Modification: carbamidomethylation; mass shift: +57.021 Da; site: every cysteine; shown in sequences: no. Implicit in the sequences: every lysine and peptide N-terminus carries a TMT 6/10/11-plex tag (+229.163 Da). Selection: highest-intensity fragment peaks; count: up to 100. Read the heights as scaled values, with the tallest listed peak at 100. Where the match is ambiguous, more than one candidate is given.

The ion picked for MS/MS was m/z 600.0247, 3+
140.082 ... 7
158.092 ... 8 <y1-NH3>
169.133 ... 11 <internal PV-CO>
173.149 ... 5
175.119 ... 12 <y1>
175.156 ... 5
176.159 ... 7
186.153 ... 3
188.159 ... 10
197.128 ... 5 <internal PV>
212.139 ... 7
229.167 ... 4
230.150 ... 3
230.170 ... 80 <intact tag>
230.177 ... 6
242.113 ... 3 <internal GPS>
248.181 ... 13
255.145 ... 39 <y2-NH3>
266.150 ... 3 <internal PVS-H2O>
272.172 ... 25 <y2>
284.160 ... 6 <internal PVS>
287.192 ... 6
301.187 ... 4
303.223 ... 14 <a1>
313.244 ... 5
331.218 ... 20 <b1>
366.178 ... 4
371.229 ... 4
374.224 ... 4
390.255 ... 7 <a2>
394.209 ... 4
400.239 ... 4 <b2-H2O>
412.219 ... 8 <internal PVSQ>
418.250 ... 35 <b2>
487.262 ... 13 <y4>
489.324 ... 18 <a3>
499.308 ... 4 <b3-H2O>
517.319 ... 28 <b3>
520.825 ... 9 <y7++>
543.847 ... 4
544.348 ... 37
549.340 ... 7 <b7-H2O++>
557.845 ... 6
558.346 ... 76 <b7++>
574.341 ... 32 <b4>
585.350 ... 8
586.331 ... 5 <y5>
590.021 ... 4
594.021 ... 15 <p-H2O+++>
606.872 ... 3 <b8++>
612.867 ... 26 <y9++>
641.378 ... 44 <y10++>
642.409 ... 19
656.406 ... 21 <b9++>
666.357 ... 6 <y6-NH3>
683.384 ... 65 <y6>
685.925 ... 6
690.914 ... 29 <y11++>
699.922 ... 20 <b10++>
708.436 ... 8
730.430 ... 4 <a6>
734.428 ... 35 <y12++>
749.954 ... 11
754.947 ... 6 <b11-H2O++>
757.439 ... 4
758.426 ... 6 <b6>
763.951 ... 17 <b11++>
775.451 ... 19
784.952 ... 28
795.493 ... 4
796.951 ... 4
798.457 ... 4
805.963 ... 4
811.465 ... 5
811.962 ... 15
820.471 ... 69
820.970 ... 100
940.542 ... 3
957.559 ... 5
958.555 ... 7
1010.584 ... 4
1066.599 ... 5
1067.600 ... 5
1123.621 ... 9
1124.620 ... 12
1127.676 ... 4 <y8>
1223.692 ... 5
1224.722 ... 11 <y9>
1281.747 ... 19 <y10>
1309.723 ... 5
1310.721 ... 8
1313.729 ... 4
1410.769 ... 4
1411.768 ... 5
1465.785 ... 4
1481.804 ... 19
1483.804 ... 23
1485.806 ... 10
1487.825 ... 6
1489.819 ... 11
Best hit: TSVGPSKPVSQPR
Posterior probability: 0.99
Competing matches: none found
Modifications: only the fixed ones
Elemental formula: C73[13C]8H138N20[15N]2O23
Calculated monoisotopic mass: 1797.0514 Da
Mass error: +0.5 ppm
Matched intensity: 57%
Backbone bonds with an ion: 12 of 12
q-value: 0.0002
Measured neutral mass: 1797.052 Da
Residues whose order the peaks leave open: none

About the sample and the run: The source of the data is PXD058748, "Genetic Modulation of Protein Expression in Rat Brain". organism=Rattus norvegicus. Sample details: material: whole brain. Proteins were cut into peptides with trypsin. Instrument used: Orbitrap Fusion. Fragmentation used: HCD.